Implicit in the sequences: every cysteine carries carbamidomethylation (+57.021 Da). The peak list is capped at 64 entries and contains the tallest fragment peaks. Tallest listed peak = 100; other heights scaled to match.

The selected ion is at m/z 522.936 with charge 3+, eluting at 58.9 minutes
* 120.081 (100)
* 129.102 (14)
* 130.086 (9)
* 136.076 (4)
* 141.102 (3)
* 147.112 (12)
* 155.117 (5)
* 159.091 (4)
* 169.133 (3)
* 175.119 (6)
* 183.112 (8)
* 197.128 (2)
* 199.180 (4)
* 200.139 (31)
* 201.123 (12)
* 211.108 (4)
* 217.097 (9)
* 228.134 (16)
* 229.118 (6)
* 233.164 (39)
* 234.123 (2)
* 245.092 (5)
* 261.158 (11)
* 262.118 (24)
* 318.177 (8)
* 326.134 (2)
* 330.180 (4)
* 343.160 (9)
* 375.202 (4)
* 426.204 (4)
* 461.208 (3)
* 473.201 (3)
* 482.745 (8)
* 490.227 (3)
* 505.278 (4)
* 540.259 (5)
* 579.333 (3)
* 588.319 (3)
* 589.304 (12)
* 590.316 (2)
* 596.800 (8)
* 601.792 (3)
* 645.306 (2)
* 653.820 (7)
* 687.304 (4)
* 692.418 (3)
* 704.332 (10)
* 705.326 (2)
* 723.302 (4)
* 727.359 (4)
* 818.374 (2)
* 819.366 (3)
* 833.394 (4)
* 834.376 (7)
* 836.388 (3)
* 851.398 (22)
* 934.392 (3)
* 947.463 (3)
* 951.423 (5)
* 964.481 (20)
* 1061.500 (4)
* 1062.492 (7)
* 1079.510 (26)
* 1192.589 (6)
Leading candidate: IFNLDLFDRDGNK [confident]
Chemical formula: C70H107N19O22; Calculated monoisotopic mass: 1565.7838 Da; Cleavages seen: 11 of 12; Protein: Uncharacterized protein (PHATR_46917, B5Y470); Species: Phaeodactylum tricornutum
Peaks accounted for:
m/z 120.08: Imm-F
m/z 129.10: y1-18
m/z 130.09: y1-17
m/z 147.11: y1
m/z 200.14: NL-28 internal
m/z 201.12: LD-28 internal
m/z 228.13: NL internal
m/z 229.12: LD internal
m/z 233.16: a2
m/z 234.12: FN-28 internal
m/z 261.16: b2
m/z 262.12: FN internal
m/z 318.18: y3
m/z 343.16: NLD internal
m/z 375.20: b3
m/z 426.20: y7^2+
m/z 482.75: y8^2+
m/z 490.23: FNLD internal
m/z 540.26: y9^2+
m/z 589.30: y5
m/z 596.80: y10^2+
m/z 645.31: b11-17^2+
m/z 653.82: b11^2+
m/z 687.30: y6-17
m/z 704.33: y6
m/z 727.36: y12^2+
m/z 833.39: y7-18
m/z 834.38: y7-17
m/z 851.40: y7
m/z 947.46: y8-17
m/z 964.48: y8
m/z 1061.50: y9-18
m/z 1062.49: y9-17
m/z 1079.51: y9
m/z 1192.59: y10

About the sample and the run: The sample analysed here came from Phaeodactylum tricornutum. The digest was prepared with trypsin. The instrument used was Q Exactive Plus.